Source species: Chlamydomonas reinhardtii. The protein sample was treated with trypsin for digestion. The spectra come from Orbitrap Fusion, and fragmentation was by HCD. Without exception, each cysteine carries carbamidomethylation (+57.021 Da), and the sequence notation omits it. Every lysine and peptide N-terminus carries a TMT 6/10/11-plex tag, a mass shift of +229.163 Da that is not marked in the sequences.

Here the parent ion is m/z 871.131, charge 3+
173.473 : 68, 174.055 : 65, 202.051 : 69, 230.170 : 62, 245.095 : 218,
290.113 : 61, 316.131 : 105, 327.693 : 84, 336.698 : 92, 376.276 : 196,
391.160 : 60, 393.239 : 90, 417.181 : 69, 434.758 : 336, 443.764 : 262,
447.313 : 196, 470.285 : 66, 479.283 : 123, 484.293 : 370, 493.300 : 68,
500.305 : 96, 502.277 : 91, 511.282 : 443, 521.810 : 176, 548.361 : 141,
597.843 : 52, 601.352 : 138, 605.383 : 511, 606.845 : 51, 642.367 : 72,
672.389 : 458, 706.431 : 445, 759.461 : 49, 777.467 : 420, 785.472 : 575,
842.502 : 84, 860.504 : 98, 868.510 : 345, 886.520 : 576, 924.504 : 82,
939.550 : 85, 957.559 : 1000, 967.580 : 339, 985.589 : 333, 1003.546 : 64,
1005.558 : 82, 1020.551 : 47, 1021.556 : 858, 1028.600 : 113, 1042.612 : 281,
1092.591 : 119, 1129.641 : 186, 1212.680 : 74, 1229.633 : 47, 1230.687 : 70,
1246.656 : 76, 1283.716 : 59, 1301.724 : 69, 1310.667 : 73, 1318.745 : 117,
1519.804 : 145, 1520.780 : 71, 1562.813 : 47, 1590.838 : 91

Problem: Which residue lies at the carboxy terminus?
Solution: Lysine [K].

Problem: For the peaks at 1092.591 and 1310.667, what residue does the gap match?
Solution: They sit 218.076 apart, and that matches tryptophan (W) with dioxidation (residue mass 218.069).

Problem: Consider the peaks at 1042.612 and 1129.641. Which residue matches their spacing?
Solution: That is a gap of 87.029, so it matches serine (S) (residue mass 87.032).

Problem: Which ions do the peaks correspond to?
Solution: tag ion at 230.170; internal PM(ox) at 245.095; internal AW(diox) at 290.113; internal APM(ox) at 316.131; y1 at 376.276; internal TAW(diox) at 391.160; internal PM(ox)AT at 417.181; y2 at 447.313; y8-CH4SO++ at 479.283; b3 at 500.305; y8-H2O++ at 502.277; y8++ at 511.282; y3 at 548.361; b4 at 601.352; y4 at 605.383; b5 at 672.389; y5 at 706.431; y6-H2O at 759.461; y6 at 777.467; b6 at 785.472; y7-CH4SO at 860.504; b7-H2O at 868.510; b7 at 886.520; y7 at 924.504; y8-CH4SO at 957.559; b8-H2O at 967.580; b8 at 985.589; y8-H2O at 1003.546; y8 at 1021.556; y9-CH4SO at 1028.600; b9 at 1042.612; y9 at 1092.591; b10 at 1129.641; b11-H2O at 1212.680; b11 at 1230.687; b12-H2O at 1283.716; b12 at 1301.724; y10 at 1310.667; b13 at 1519.804; y14-CH4SO at 1562.813; b14 at 1590.838

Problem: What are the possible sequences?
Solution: AAQTALTVGSTAW(diox)APM(ox)ATGTAK (strong)

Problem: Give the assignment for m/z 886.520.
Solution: m/z: 886.520 | Ion: b7 | Description: the first 7 residues (AAQTALT), charge 1+

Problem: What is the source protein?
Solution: Uncharacterized protein (CHLRE_09g392867v5, A0A2K3DCH9), residues 1765 to 1786 (not unique: other genes encoding it, 1).

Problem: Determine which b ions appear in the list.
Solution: b3, b4, b5, b6, b7, b8, b9, b10, b11, b12, b13 and b14.